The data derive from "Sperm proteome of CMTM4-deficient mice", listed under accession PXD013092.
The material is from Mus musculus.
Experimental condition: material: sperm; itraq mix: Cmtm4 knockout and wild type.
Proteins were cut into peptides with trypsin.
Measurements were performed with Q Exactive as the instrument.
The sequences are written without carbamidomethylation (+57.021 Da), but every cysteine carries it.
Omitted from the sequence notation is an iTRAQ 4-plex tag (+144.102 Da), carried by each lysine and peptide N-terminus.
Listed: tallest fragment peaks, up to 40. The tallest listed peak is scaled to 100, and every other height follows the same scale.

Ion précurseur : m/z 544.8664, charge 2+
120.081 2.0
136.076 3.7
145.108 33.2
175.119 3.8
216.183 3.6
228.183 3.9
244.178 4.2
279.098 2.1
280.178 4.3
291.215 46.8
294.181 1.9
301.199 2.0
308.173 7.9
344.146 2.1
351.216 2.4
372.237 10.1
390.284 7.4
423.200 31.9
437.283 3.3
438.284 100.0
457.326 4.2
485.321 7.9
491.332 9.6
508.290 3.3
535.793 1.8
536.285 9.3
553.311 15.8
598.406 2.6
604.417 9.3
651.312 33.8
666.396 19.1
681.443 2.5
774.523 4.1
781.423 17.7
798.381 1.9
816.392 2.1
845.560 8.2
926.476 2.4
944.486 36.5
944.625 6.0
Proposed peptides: {"VAGILTVK": "99%"}
Mods: only the fixed ones
Calculated mass: 1087.7209 Da
Precursor mass error: -2.4 ppm
Source protein: Aconitate hydratase, mitochondrial (Aco2, Q99KI0)
Position in protein: 251-258
Species: Mus musculus
Measured neutral mass: 1087.718 Da
Residues whose order the peaks leave open: none
Fragment ions: {"y1": 291.215, "tag ion": 145.108, "b3": 372.237, "y3": 491.332, "y4": 604.417, "y7": 845.560, "b4": 485.321, "y2": 390.284, "a4": 457.326, "b1": 244.178, "y6": 774.523, "a1": 216.183, "b5": 598.406, "b6-18": 681.443}